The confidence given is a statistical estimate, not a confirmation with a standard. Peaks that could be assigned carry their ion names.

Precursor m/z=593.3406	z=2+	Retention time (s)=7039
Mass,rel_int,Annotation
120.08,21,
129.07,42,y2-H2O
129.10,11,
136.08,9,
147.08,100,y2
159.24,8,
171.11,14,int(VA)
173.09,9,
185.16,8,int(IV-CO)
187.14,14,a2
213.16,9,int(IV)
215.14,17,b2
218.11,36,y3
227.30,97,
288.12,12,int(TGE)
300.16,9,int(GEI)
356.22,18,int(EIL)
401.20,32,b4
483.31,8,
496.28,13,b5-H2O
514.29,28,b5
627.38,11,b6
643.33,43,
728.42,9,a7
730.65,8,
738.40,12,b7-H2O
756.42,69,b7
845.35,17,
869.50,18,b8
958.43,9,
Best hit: ITGEILEIVAGA
Chance of being right: 95%
PTMs: none | Elemental formula: C53H92N12O18 | Monoisotopic mass: 1184.6653 Da | Share of listed intensity explained: 66% | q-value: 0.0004 | Specificity: one end was not made by the enzyme | Order not fixed by the main ion series: I1-T2, G3-E4, G11-A12

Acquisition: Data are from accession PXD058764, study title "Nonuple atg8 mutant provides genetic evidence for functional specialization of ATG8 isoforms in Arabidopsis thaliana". The sample was sourced from Arabidopsis thaliana. The sample: strain: Col-0; material: seedlings, 7-day-old; extract: streptavidin pull-down of biotinylated proteins, on-bead trypsin digest. Cleaved with trypsin. Acquisition: HCD on Orbitrap Exploris 480.